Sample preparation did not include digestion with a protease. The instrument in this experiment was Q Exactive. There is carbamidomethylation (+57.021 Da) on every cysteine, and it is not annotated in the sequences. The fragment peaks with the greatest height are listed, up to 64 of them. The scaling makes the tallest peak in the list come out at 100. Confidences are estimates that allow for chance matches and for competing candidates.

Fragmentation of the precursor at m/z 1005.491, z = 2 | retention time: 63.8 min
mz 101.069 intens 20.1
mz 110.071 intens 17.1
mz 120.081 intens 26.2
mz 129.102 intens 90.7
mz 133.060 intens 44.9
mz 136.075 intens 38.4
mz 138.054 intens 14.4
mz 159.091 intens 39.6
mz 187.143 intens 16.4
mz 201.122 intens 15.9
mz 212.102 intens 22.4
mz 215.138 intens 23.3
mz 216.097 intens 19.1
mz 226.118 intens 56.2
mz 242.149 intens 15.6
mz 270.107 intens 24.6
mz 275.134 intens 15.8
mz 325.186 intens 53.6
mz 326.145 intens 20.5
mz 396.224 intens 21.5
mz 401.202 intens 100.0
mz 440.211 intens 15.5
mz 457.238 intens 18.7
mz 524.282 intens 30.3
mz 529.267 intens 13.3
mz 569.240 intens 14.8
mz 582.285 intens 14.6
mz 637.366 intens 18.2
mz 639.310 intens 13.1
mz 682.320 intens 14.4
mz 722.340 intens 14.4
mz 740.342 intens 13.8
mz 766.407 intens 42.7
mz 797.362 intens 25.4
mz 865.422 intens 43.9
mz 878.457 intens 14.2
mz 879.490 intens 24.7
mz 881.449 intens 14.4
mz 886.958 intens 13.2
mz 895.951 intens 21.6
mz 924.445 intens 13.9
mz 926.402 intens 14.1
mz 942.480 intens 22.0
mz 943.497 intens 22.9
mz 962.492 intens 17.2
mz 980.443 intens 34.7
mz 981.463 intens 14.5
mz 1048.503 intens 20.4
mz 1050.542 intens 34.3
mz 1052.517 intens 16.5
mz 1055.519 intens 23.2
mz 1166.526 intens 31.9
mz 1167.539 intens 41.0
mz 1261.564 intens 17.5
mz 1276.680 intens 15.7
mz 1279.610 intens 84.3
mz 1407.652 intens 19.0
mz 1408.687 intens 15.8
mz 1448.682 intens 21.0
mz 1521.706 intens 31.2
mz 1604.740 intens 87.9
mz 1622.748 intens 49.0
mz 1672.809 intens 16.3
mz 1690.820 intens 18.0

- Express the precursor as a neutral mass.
  First m/z − 1.00728, then × 2: 2008.967 Da.

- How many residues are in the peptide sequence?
  It contains 17 residues.

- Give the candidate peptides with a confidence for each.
  TKVCNYVDWIQNTIAAN
Probability: 98%
Close rivals: -

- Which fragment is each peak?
  1604.74 is b13-H2O, 1279.61 is b10, 1622.75 is b13, 133.06 is y1, 865.42 is b7, 1167.54 is b9 iso1, 159.09 is imm W, 136.08 is imm Y, 980.44 is b8, 1166.53 is b9, 1521.71 is b12, 101.07 is imm Q, 1407.65 is b11, 457.24 is int. IQNT, 275.13 is y3